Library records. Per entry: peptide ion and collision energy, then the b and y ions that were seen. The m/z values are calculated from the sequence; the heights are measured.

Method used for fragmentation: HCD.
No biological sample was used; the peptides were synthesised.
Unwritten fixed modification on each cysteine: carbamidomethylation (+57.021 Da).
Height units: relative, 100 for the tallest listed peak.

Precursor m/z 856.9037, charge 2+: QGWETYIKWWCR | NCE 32
175.12 22 y1
186.09 18 b2
335.15 19 y2
372.17 24 b3
501.21 6 b4
521.23 51 y3
556.28 4 y7 2+
602.26 3 b5
606.80 11 y8 2+
671.32 8 y9 2+
707.31 86 y4
764.36 14 y10 2+
765.32 3 b6
792.87 14 y11 2+
835.40 100 y5
878.40 5 b7
948.49 62 y6
1111.55 60 y7
1192.58 5 b9
1212.60 74 y8
1341.64 47 y9
1527.72 12 y10
1584.74 4 y11

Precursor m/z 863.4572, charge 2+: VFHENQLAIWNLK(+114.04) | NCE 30
261.16 100 y1
374.24 66 y2
384.20 16 b3
488.28 24 y3
513.25 15 b4
627.29 9 b5
674.36 29 y4
733.38 6 b12 2+
755.35 18 b6
787.45 6 y5
868.43 31 b7
939.47 64 b8
1052.55 67 b9
1238.63 14 b10
1352.67 12 b11
1465.76 10 b12

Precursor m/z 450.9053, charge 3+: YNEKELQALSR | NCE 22
175.12 3 y1
188.12 4 y3 2+
223.64 5 y4 2+
262.15 22 y2
278.11 21 b2
287.67 5 y5 2+
332.65 1 b5 2+
344.21 2 y6 2+
375.24 35 y3
389.19 8 b6 2+
407.16 5 b3
446.27 100 y4
453.22 20 b7 2+
472.78 18 y8 2+
488.74 7 b8 2+
535.25 2 b4
537.30 57 y9 2+
574.33 23 y5
594.32 98 y10 2+
664.29 10 b5
687.41 5 y6
777.38 13 b6
816.46 7 y7
905.44 3 b7
976.47 3 b8

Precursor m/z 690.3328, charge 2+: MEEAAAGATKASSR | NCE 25
560.29 100 y12 2+
777.42 100 y8
848.46 100 y9
919.50 50 y10

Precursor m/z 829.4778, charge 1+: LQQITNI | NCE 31
132.10 10 y1
242.15 100 b2
347.19 21 y3
370.21 58 b3
483.29 23 b4
588.34 5 y5
698.38 12 b6
716.39 15 y6

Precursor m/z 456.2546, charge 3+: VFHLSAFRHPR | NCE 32
175.12 8 y1
247.14 3 b2
272.17 9 y2
356.70 4 y5 2+
384.20 10 b3
392.22 3 y6 2+
409.23 7 y3
435.74 38 y7 2+
492.28 100 y8 2+
497.29 1 b4
560.81 97 y9 2+
634.34 32 y10 2+
712.40 4 y5
870.47 3 y7
983.55 1 y8

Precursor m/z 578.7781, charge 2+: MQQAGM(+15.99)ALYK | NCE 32
147.11 24 y1
260.11 100 b2
310.18 40 y2
385.20 4 y7 2+
388.16 23 b3
423.26 16 y3
459.20 2 b4
494.30 20 y4
513.26 2 y9 2+
641.33 6 y5
698.35 60 y6
769.39 76 y7
897.45 81 y8
1025.51 7 y9

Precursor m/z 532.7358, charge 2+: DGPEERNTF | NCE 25
166.09 15 y1
173.06 3 b2
267.13 8 y2
270.11 3 b3
399.15 3 b4
399.67 2 b7 2+
446.71 100 y7 2+
450.20 18 b8 2+
475.22 11 y8 2+
528.19 2 b5
537.28 10 y4
666.32 17 y5
684.29 2 b6
795.36 10 y6
798.34 6 b7
892.42 7 y7
899.39 9 b8

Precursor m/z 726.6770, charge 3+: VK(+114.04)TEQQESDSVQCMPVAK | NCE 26
147.11 16 y1
159.11 5 y3 2+
218.15 26 y2
342.21 19 b2
350.68 8 b5 2+
414.27 79 y4
414.71 9 b6 2+
417.20 18 y7 2+
479.24 12 b7 2+
522.75 9 b8 2+
545.31 22 y5
572.30 9 b4
580.26 14 b9 2+
623.78 18 b10 2+
700.36 25 b5
705.34 74 y6
817.36 12 b13 2+
828.42 18 b6
833.40 100 y7
932.47 32 y8
957.46 19 b7
1019.50 23 y9
1044.50 8 b8
1134.53 25 y10
1159.52 10 b9
1221.56 32 y11
1246.55 16 b10
1345.62 14 b11

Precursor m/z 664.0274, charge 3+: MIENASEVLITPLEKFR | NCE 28
175.12 4 y1
245.13 46 b2
374.17 9 b3
395.23 24 y6 2+
445.76 16 y7 2+
450.28 7 y3
488.22 3 b4
558.84 7 y9 2+
559.25 8 b5
579.32 5 y4
608.38 7 y10 2+
672.90 7 y11 2+
692.41 5 y5
716.41 27 y12 2+
751.93 15 y13 2+
775.33 9 b7
789.46 88 y6
808.95 35 y14 2+
873.48 100 y15 2+
890.51 72 y7
930.02 20 y16 2+
987.48 14 b9
1003.59 40 y8
1116.68 23 y9
1215.75 6 y10
1431.82 4 y12

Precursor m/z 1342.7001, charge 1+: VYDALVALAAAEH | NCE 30
156.08 51 y1
285.12 14 y2
356.16 35 y3
427.19 74 y4
449.20 27 b4
562.29 28 b5
611.31 100 y6
661.36 16 b6
732.39 82 b7
894.50 21 y9
916.51 39 b9
987.55 21 b10

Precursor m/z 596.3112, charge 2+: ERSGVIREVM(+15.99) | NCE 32
166.05 33 y1
286.15 17 b2
399.73 33 b7 2+
464.25 67 b8 2+
513.79 67 b9 2+
529.27 17 b5
531.79 100 y9 2+
642.36 33 b6
906.47 33 y8

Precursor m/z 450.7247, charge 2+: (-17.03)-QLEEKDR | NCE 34
175.12 16 y1
225.12 6 b2
290.15 24 y2
395.21 3 y6 2+
418.24 100 y3
483.21 3 b4
547.28 1 y4
726.33 3 b6
789.41 1 y6